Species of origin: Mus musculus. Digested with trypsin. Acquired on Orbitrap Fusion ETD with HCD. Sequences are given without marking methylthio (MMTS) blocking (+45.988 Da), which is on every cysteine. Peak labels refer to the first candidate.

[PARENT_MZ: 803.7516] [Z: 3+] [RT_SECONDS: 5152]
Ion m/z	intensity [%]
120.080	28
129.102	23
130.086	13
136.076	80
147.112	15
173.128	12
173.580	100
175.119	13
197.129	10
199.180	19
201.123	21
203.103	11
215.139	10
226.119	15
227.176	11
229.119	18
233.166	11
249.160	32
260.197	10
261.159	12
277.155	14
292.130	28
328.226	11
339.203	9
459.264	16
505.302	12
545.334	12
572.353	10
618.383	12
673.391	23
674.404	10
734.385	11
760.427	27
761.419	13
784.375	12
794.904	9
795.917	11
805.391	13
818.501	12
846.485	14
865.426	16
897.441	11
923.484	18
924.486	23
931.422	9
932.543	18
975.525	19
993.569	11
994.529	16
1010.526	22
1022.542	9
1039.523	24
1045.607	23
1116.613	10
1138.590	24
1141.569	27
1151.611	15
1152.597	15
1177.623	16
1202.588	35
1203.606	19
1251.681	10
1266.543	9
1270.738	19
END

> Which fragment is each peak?
- 147.112: y1 +K
- 260.197: y2 +L
- 545.334: y5 +N[Deamidated]GI
- 673.391: y7 +GA
- 760.427: y8 +S
- 923.484: y9 +Y
- 1022.542: y10 +V
- 1151.611: y11 +E
- 227.176: b2 +II
- 328.226: b3 +T
- 459.264: b4 +M
- 572.353: b5 +L
- 129.102: y1-H2O
- 130.086: y1-NH3
- 1141.569: b11-H2O
- 199.180: a2
- 136.076: Imm-Y

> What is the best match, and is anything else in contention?
IITMLPSSMNAVEVYSGAN[Deamidated]GILK
Probability: 95%

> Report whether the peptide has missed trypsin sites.
The peptide contains none.

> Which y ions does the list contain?
y1, y2, y5, y7, y8, y9, y10 and y11.

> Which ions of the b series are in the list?
b2, b3, b4 and b5.

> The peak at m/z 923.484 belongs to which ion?
Ion y9 is the peak at m/z 923.484: the last 9 residues (YSGANGILK), charge 1+.